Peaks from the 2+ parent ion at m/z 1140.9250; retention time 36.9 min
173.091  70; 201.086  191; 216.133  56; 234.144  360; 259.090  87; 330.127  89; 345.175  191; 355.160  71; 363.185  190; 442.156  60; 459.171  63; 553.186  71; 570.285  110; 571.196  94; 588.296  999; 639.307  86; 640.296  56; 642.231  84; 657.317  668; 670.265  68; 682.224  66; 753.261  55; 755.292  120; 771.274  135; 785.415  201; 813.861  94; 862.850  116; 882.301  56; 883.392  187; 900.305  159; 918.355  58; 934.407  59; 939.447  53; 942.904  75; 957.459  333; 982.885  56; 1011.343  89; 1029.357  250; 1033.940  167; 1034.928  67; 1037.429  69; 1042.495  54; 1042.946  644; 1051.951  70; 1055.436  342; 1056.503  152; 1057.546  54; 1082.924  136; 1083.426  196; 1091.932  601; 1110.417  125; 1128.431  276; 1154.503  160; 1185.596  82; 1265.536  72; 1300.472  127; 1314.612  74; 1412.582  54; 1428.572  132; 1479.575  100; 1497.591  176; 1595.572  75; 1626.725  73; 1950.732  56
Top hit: AEEEGGS(ph)EEEVGDKS(ph)PQESK (firm)
Modifications: phosphorylation on S7 and phosphorylation on S15
Molecular formula: C84H135N23O47P2
Calculated mass: 2279.8356 Da
Error: -0.1 ppm
Intensity explained: 66%
Backbone bonds with an ion: 11 of 19
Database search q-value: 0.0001
Taxon: Rattus norvegicus
Residues whose order the peaks leave open: A1-E2, G5-E8, G12-D13, P16-Q17, S19-K20
Peak identities:
  173.09 a(2)
  201.09 b(2)
  216.13 y(2)-H2O
  234.14 y(2)
  259.09 int(EE)
  330.13 b(3)
  345.18 y(3)-H2O
  355.16 int(PQE)
  363.19 y(3)
  459.17 b(4)
  570.29 y(5)-H2O
  588.30 y(5)
  642.23 b(7)-H3PO4
  657.32 y(6)-H3PO4
  755.29 y(6)
  771.27 b(8)-H3PO4
  785.42 y(7)-H3PO4
  862.85 y(16)-H3PO4^2
  883.39 y(7)
  957.46 y(9)-H3PO4
  1029.36 b(10)-H3PO4
  1037.43 y(9)-H2O
  1055.44 y(9)
  1091.93 parent-H3PO4^2
  1128.43 b(11)-H3PO4
  1154.50 y(10)
  1265.54 y(11)-H2O
  1300.47 b(13)-H3PO4
  1314.61 y(12)-H3PO4
  1412.58 y(12)
  1428.57 b(14)-H3PO4
  1595.57 b(15)-H3PO4

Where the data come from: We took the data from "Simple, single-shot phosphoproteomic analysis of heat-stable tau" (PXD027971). Organisms in this study: Macaca mulatta and Rattus norvegicus. The peptides result from digestion with trypsin. The measurements were made on Q Exactive.